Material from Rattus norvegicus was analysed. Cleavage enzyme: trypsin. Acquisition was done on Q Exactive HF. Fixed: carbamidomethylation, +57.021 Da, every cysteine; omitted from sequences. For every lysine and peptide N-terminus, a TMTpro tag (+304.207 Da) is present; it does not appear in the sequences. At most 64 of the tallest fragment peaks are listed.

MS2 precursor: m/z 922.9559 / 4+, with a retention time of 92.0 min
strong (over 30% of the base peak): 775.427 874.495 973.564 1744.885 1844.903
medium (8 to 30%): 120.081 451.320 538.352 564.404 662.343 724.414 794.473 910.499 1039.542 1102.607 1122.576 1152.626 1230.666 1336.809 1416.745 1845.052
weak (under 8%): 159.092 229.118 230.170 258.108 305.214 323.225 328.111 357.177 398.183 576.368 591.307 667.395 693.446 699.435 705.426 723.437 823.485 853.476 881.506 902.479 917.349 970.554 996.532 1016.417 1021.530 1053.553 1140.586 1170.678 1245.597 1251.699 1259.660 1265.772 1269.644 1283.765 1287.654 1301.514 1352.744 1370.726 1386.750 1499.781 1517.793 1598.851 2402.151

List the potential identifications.
GLTFASDGSFPSDEGSSQEVSESLFVGESK
Estimated confidence: near certain, 99%
Could also be: none close

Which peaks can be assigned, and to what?
1844.903,precursor++
451.320,y1
724.414,y4
120.081,F immonium
794.473,b5
1122.576,b9-H2O
538.352,y2
1140.586,b9
823.485,y5
970.554,y6
1287.654,b10
723.437,b4
576.368,b3
1170.678,y8
996.532,b7
1269.644,b10-H2O
667.395,y3
881.506,b6
357.177,int. QEV
1386.750,y10
705.426,b4-H2O
1053.553,b8
1259.660,a10
305.214,whole tag
2402.151,y20
Likely also present: GNDAIVVEQWTVIEGCEIK (3+), giving y2 564.404, b3 591.307, b4 662.343, y3 693.446, b5 775.427, y4 853.476, b6 874.495, y5 910.499, b7 973.564, y6 1039.542, b8 1102.607, y7 1152.626, b9 1230.666, y8 1251.699, y9 1352.744, b10 1416.745, b11 1517.793